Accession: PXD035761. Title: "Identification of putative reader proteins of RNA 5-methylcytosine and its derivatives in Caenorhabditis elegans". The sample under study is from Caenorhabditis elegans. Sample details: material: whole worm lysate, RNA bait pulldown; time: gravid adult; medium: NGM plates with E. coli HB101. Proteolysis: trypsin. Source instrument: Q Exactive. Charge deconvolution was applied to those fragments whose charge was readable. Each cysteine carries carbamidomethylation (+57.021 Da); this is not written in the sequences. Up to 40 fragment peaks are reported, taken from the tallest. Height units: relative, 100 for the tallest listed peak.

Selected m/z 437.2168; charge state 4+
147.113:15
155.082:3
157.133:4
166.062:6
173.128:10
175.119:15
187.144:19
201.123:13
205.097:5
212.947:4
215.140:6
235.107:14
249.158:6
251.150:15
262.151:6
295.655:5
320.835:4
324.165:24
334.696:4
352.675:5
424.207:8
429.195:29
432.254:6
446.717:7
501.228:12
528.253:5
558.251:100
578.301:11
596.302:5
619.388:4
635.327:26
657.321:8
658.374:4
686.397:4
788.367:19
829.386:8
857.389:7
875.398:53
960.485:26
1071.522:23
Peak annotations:
mz,ion
558.251,y6
875.398,b8
429.195,b8-H2O++
1071.522,b10-H2O
187.144,IT-CO internal
788.367,b7
251.150,b2
147.113,y1
201.123,SI internal
501.228,y5
173.128,SI-CO internal
657.321,y7
857.389,b8-H2O
215.140,IT internal
528.253,y11-H2O++
Sequence: LHDLHGDSITVGAD(-h2o)GEK (prob. 0.30) / LHDLHGDSITVGADGE(-h2o)K (prob. 0.05)